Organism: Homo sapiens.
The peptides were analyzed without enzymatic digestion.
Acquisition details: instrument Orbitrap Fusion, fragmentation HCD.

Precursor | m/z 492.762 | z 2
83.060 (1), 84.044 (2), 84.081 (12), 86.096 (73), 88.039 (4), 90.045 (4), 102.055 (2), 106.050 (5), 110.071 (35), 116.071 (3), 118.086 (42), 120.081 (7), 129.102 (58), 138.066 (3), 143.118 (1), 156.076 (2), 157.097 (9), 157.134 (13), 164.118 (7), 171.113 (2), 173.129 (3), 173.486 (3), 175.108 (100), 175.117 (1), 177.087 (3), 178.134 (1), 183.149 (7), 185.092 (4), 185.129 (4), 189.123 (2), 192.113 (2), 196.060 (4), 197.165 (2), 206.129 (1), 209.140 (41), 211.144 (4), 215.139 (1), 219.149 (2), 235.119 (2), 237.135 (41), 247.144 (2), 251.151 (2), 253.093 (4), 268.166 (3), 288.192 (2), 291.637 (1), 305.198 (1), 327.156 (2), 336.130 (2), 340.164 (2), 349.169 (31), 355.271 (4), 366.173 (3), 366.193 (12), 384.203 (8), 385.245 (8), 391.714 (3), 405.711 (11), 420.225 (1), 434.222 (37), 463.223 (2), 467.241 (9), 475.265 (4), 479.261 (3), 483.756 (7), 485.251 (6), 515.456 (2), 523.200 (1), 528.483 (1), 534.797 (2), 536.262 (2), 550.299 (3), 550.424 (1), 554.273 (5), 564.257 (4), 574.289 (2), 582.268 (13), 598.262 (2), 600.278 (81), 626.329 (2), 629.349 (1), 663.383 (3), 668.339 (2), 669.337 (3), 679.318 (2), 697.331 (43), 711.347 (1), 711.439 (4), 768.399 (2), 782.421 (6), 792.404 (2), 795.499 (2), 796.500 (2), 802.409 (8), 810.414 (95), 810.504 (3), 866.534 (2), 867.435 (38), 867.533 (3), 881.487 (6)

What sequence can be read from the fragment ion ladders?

The precursor at m/z 492.762, charge 2+, has a neutral mass of 983.509 Da.

y series, C-terminal residue first, counted from water plus a proton (19.018):
y1 118.086: +99.068 = V
y2 175.108: +57.022 = G
y3 288.192: +113.084 = L/I
y4 385.245: +97.053 = P
Remaining mass between the last y ion and MH+: 599.27 = an unread stretch

Start at 1.007 (a proton) and follow the b series from the N-terminus:
b2 237.135: +236.128 = a gap (could be H + V, in either order)
b3 384.203: +147.068 = F
b4 485.251: +101.048 = T
b5 600.278: +115.027 = D
b6 697.331: +97.053 = P
b7 810.414: +113.083 = L/I
b8 867.435: +57.021 = G
Subtract the last b ion from the whole peptide (MH+, less water): 99.07 = V

These steps get as far as <236.128>FTDPLGV, leaving the gaps open. Mass does not tell L from I, so L stands for either.

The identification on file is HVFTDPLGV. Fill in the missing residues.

HV weighs 236.127, for the gap of 236.128.
Calculated mass 983.508 Da; observed 983.509 Da.

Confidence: 99%
Explained peaks: 175.108: y2 | 810.414: b7 | 600.278: b5 | 86.096: imm L/I | 697.331: b6 | 118.086: y1 | 237.135: b2 | 209.140: a2 | 867.435: b8 | 434.222: b8(2+) | 110.071: imm H | 349.169: b6(2+) | 582.268: b5-H2O | 366.193: b3-H2O | 405.711: b7(2+) | 157.097: y2-H2O | 467.241: b4-H2O | 385.245: y4 | 384.203: b3 | 183.149: internal PL-CO | 483.756: precursor-H2O(2+) | 120.081: imm F | 782.421: a7 | 485.251: b4 | 211.144: internal PL | 88.039: imm D | 669.337: a6 | 268.166: internal PLG | 219.149: internal VF-CO | 792.404: b7-H2O | 171.113: internal LG | 340.164: b6-H2O(2+) | 679.318: b6-H2O | 247.144: internal VF | 288.192: y3 | 463.223: internal VFTD | 291.637: b5-H2O(2+) | 143.118: internal LG-CO